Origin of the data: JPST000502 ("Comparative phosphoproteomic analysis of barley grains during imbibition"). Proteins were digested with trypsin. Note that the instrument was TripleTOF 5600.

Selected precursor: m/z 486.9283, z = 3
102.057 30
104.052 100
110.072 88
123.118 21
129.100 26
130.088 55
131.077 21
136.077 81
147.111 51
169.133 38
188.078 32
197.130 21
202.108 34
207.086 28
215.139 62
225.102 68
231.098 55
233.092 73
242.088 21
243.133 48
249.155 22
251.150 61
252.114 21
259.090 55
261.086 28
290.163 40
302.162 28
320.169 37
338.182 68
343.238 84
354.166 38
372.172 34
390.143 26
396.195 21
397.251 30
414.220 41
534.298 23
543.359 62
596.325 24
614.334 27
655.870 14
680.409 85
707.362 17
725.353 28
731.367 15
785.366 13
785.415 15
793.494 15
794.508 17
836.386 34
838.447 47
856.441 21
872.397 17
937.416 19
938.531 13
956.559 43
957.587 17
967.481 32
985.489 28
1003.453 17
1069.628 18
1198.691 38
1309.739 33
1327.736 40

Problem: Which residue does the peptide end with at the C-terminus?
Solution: Lysine, written K.

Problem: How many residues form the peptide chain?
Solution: Residue count: 12.

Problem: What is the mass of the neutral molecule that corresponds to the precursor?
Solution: (m/z − 1.00728) × 3 = 1457.763 Da.

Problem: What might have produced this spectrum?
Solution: MEEIYLHSLPVK, probability 99%

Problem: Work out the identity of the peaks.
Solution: 147.111 = y(1)+, 343.238 = y(3)+, 543.359 = y(5)+, 680.409 = y(6)+, 793.494 = y(7)+, 397.251 = y(7)++, 956.559 = y(8)+, 1069.628 = y(9)+, 1198.691 = y(10)+, 1327.736 = y(11)+, 261.086 = b(2)+, 1003.453 = b(8)+, 130.088 = y(1)-NH3+, 938.531 = y(8)-H2O+, 1309.739 = y(11)-H2O+, 233.092 = a(2)+, 169.133 = internal PV-CO, 197.130 = internal PV, 215.139 = internal EI-CO, 243.133 = internal EI, 251.150 = internal LH, 338.182 = internal LHS, 104.052 = M immonium, 110.072 = H immonium, 136.077 = Y immonium

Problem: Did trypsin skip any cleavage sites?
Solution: Zero.